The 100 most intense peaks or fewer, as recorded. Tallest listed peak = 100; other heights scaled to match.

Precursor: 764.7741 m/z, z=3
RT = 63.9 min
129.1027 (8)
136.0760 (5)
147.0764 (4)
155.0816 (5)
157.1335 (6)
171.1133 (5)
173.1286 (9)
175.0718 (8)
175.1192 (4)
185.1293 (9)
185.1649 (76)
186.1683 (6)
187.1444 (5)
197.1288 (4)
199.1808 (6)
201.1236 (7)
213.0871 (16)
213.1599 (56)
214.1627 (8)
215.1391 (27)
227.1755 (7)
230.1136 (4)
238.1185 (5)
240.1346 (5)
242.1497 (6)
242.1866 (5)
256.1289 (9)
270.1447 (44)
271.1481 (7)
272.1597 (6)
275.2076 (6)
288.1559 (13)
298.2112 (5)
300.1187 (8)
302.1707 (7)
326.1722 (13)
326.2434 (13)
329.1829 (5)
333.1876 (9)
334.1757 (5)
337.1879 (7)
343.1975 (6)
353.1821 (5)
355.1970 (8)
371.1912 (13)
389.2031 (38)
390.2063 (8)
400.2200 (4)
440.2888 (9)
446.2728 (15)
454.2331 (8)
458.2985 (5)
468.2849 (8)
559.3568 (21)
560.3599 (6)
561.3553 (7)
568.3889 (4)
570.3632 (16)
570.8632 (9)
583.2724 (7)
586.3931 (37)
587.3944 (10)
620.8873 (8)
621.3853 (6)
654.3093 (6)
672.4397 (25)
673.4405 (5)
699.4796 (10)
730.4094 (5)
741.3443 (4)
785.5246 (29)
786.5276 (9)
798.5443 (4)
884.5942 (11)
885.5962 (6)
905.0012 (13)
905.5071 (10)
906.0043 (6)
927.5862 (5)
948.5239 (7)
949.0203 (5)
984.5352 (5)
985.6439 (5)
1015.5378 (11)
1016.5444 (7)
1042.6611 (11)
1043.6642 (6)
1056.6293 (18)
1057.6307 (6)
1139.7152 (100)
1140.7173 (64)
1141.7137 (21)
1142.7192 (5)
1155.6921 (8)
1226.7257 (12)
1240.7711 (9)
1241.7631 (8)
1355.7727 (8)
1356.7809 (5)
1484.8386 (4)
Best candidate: VLLASPDLQEAVEEVLPTLKK
Reliability: very strong
Alternatives: none close
Molecular formula: C104H178N24O33 | Precursor mass error: +0.7 ppm | Backbone bonds with an ion: 13 of 20 | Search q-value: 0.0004 | Protein: Long-chain fatty acid transport protein 2 (Slc27a2, O35488) | Position in protein: 154-174 | Stretches of unproven order: V1-L2, P6-Q9, P17-L19
Assignments: 129.1027 = y(1)-H2O | 185.1649 = a(2) | 186.1683 = a(2) 13C | 213.1599 = b(2) | 214.1627 = b(2) 13C | 238.1185 = int ASP-H2O | 256.1289 = int ASP | 272.1597 = int LAS | 275.2076 = y(2) | 298.2112 = int LLA | 300.1187 = int SPD | 326.1722 = int PDL | 326.2434 = b(3) | 353.1821 = int LQE-H2O | 371.1912 = int LQE | 440.2888 = int PTLK | 568.3889 = y(5)-H2O | 583.2724 = int PDLQE | 586.3931 = y(5) | 587.3944 = y(5) 13C | 654.3093 = int PDLQEA | 699.4796 = y(6) | 798.5443 = y(7) | 905.0012 = y(16)^2 | 905.5071 = y(16)^2 13C | 906.0043 = y(16)^2 13C2 | 927.5862 = y(8) | 948.5239 = y(17)^2 | 949.0203 = y(17)^2 13C | 1056.6293 = y(9) | 1057.6307 = y(9) 13C | 1155.6921 = y(10) | 1226.7257 = y(11) | 1355.7727 = y(12) | 1356.7809 = y(12) 13C

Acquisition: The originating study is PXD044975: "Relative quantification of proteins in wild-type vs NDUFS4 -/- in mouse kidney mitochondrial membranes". Sample source (organism): Mus musculus. Conditions of this sample: material: kidney mitochondrial membranes; genotype: Ndufs4 knockout (-/-); health: Leigh syndrome model; time: age 4-5 weeks. Proteins were cut into peptides with trypsin. Peptides were fragmented with HCD and the spectra were recorded on Q Exactive HF.